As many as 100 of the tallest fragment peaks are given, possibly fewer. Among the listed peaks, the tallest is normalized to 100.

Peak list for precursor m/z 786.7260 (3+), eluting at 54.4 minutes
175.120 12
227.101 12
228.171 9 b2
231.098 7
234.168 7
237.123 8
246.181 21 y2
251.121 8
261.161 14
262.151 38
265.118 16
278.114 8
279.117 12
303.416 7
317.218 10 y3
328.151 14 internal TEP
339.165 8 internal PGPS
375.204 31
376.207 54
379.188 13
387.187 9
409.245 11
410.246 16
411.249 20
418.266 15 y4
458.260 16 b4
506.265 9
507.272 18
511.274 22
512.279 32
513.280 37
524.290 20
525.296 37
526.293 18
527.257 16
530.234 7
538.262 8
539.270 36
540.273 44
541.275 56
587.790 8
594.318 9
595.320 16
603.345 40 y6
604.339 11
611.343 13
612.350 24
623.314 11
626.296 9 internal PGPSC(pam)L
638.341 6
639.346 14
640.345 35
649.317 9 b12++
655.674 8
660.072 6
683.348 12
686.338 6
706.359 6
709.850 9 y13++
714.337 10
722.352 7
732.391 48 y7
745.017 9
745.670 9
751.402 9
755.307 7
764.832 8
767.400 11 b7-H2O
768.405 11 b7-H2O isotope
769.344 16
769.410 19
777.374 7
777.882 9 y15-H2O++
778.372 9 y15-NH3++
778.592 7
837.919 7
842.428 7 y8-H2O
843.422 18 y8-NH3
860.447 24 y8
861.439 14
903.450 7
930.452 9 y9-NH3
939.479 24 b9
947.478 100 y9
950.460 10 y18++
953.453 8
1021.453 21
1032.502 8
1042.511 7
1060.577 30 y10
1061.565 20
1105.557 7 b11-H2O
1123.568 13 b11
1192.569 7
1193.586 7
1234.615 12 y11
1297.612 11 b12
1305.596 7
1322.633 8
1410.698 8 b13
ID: VKTEPETPGPSC(pam)LSQEGQTAVK via the M+1 peak
Match confidence: strong, 90%
Mods: propionamide on C12; Chemical formula: C99H165N27O37S; Calculated monoisotopic mass: 2356.1580 Da; Share of listed intensity explained: 33%; Organism: Homo sapiens; Neutral mass: 2357.156 Da (M+1 peak); Order not shown by the fragments: V1-K2, T3-E4, P5-G9, P10-S11, G17-Q18, V21-K22

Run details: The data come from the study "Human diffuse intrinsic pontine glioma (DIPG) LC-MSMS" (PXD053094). The sample analysed here came from Homo sapiens. Recorded for this sample: material: anti-Flag immunoprecipitate from whole-cell lysate; extract: Flag affinity pull-down, SDS-PAGE gel bands. Protease for the digest: trypsin. Acquisition: HCD on Q Exactive HF.